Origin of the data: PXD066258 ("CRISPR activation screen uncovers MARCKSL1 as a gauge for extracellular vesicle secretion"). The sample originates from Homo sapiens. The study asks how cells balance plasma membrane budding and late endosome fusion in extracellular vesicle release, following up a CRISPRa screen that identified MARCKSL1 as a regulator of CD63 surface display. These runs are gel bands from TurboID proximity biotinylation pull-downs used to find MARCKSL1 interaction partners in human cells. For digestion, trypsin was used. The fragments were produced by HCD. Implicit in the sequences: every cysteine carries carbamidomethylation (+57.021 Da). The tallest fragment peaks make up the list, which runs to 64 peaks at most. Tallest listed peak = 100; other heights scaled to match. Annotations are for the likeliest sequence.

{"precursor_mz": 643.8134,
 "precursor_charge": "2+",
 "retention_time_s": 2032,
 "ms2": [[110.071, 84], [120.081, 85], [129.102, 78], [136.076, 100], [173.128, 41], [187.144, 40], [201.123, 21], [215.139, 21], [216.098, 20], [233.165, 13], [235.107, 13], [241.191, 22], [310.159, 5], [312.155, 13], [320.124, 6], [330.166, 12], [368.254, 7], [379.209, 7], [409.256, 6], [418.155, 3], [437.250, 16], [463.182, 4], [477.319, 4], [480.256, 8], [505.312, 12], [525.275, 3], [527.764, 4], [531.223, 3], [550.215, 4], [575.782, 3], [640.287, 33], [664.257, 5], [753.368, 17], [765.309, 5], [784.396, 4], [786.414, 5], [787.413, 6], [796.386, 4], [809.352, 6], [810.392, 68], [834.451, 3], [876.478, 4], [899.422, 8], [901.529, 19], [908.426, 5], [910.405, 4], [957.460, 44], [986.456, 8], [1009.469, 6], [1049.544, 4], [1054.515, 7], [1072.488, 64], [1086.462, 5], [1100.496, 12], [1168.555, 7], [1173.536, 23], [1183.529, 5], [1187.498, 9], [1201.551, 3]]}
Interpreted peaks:
imm(F) 120.08
y7 810.39
y9 1072.49
y8 957.46
a2 187.14
y5 640.29
y10 1173.54
b2 215.14
y6 753.37
b3-18 312.16
b3 330.17
y4 480.26
y3 379.21
internal-DFG 320.12
b8 908.43
Interpretation: LTDFGLCTGFR - almost certain, 99%
Precursor error: -0.2 ppm
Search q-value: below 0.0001
Measured neutral mass: 1285.612 Da
Stretches of unproven order: G9-R11